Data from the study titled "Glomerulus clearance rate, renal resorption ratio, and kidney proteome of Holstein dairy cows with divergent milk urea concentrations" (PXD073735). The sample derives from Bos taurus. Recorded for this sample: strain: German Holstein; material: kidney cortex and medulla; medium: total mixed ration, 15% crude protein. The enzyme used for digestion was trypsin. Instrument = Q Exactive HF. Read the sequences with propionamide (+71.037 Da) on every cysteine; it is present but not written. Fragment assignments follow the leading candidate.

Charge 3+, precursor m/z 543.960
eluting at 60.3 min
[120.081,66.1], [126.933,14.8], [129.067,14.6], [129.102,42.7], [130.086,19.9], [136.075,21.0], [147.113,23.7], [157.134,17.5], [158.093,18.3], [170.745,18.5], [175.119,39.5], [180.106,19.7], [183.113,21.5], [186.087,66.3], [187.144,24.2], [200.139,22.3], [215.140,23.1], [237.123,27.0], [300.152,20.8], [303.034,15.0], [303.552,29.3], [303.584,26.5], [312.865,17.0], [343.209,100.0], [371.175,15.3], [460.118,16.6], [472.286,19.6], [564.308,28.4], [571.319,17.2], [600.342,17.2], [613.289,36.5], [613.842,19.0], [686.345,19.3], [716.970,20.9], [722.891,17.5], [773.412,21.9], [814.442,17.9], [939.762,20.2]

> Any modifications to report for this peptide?
No, there is none to report.

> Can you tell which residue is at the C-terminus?
That is arginine (R).

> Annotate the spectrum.
Imm-F 120.081, a2 158.093, y1 175.119, b2 186.087, y3 343.209, y10 2+ 564.308, y5 571.319, y11 2+ 613.842, y6 686.345, y13 2+ 722.891, y7 814.442

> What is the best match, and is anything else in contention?
ANAFVAELKDLDPAR (confident, 99%)